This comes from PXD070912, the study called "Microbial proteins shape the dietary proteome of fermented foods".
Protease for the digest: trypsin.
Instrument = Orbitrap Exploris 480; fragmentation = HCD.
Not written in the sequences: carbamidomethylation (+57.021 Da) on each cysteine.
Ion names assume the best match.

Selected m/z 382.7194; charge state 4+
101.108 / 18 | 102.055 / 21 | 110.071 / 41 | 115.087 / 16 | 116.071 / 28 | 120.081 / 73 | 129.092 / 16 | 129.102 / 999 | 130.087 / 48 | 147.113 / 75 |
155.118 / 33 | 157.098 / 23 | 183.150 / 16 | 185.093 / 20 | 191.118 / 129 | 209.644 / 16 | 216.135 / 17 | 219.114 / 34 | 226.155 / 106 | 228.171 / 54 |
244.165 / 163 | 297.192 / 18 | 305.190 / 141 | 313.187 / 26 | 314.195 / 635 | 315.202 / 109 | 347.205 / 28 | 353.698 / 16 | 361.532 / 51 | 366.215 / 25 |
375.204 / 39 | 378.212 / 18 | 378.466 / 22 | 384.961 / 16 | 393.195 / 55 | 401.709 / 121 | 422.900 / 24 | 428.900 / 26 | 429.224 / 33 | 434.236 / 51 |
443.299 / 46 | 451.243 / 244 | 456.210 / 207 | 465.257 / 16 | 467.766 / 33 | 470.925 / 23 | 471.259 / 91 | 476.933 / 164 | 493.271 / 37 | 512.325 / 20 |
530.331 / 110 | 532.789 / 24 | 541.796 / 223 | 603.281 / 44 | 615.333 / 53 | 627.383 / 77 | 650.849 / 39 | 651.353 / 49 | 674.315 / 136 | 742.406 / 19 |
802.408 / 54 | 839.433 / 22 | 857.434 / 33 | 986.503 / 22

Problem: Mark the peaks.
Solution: y(1)-H2O (129.102) | y(6)++ (314.195) | b(8)++ (451.243) | y(10)++ (541.796) | int(PKDD) (456.210) | y(13)+++ (476.933) | y(2) (244.165) | y(6)-H2O++ (305.190) | int(AF-CO) (191.118) | y(5) (530.331) | y(3) (315.202) | y(2)-H2O (226.155) | y(6) (627.383) | y(1) (147.113) | immonium F (120.081) | b(2) (228.171) | y(11)++ (615.333) | y(12)+++ (434.236) | y(10)+++ (361.532) | y(12)++ iso1 (651.353) | y(1)-NH3 (130.087) | y(4) (443.299) | y(12)++ (650.849) | y(9)++ (493.271) | int(AF) (219.114) | y(8)++ (429.224) | y(8) (857.434) | int(PSK) (313.187) | b(12)+++ (428.900) | y(10)-H2O++ (532.789) | int(PS-CO) (157.098) | y(8)-H2O (839.433) | prec-NH3++++ (378.466) | y(5)-H2O (512.325) | int(PS) (185.093) | y(7) (742.406) | y(3)-H2O (297.192) | immonium K (101.108) | prec-H2O++++ (378.212) | int(SK) (216.135)

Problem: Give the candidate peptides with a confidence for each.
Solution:
* VKAFPKDDPSKAPK | very strong

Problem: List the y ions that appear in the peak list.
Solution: y1, y2, y3, y4, y5, y6, y7, y8, y9, y10, y11, y12 and y13.